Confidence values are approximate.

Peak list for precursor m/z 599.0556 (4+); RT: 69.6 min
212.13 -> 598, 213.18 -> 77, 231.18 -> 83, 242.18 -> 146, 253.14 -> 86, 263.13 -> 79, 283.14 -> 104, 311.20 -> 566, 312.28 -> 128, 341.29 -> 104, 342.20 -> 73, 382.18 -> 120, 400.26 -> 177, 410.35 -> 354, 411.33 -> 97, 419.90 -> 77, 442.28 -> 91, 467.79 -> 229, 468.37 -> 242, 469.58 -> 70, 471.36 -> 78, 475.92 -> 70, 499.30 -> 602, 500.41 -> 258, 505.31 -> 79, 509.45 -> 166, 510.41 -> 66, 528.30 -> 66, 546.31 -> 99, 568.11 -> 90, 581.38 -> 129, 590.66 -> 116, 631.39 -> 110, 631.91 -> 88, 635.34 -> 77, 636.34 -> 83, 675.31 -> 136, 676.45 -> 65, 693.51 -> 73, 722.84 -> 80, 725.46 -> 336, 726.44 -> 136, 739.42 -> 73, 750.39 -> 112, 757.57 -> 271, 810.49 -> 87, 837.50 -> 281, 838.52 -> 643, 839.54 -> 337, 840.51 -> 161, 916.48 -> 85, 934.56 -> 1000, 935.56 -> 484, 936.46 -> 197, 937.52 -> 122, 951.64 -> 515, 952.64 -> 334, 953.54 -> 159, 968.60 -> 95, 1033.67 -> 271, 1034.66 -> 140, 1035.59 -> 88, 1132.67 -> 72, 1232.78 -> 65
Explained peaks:
934.56	y_8
838.52	b_7
499.30	b_4
951.64	b_8
935.56	y_8 M+1
839.54	b_7 M+1
725.46	b_6
952.64	b_8 M+1
837.50	y_7
1033.67	y_9
500.41	b_4 M+1
400.26	b_3
1034.66	y_9 M+1
726.44	b_6 M+1
382.18	b_3-H2O
750.39	y_6
631.39	b_11++
810.49	a_7
253.14	b_2
916.48	y_8-H2O
471.36	a_4
635.34	y_5
1132.67	y_10
Peptide matches: {"HDFVPELIPNVVVPSDMDELK": "99%"}
PTMs: none; Calculated monoisotopic mass: 2392.1984 Da; Backbone bonds with an ion: 12 of 20; Observed mass: 2392.193 Da; Order not fixed by the main ion series: H1-D2, P5-E6, P9-V11, M17-K21

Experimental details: organism=Arabidopsis thaliana. Experimental condition: genotype: DCS4 overexpression (Flag tag); treatment: immunoprecipitation bait DCS4 (Flag tag). Enzyme used for proteolysis: trypsin. The instrument was Orbitrap Fusion, and the fragmentation method was HCD. Expect fragment mass errors of up to 0.5 m/z.